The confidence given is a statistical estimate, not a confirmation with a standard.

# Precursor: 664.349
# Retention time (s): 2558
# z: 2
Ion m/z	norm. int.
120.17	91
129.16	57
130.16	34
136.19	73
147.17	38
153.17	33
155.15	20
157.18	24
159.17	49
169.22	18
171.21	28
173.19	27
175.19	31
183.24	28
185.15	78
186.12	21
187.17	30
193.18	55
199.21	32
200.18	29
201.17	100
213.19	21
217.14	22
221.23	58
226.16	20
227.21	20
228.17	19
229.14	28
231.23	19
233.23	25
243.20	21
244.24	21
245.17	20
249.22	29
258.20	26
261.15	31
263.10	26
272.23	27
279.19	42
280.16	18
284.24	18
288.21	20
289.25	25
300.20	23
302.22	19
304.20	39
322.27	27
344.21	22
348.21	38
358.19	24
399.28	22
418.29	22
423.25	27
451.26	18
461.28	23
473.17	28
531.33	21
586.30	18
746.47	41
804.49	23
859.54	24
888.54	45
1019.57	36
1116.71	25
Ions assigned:
- y1, 147.17
- y2, 261.15
- y3, 348.21
- y4, 461.28
- y7, 746.47
- y8, 859.54
- b2, 221.23
- b3, 322.27
- y1-H2O, 129.16
- y2-H2O, 243.20
- b3-H2O, 304.20
- b4-H2O, 451.26
- a2, 193.18
- F immonium, 120.17
- Y immonium, 136.19
Sequence: GYTFLGEVLSNK, confident
Formula: C61H94N14O19 | Theoretical neutral mass: 1326.6820 Da | Explained intensity: 31% | Cleavages seen: 8 of 11 | Protein: Dolichyl-diphosphooligosaccharide--protein glycosyltransferase subunit 2 (LOC412045, A0A7M7LQ41) | Species: Apis mellifera | Neutral mass: 1326.683 Da | Cleavage: one end was not made by the enzyme | Order taken from the database: G1-Y2, G6-V8

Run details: Sample species: Apis mellifera. Conditions of this sample: material: hemocytes; extract: cell-surface tryptic shaving peptides. The peptides result from digestion with trypsin. The mass spectrometer used was Orbitrap Exploris 240, with HCD as the fragmentation method. The fragment scans are low resolution (about ±0.5 m/z).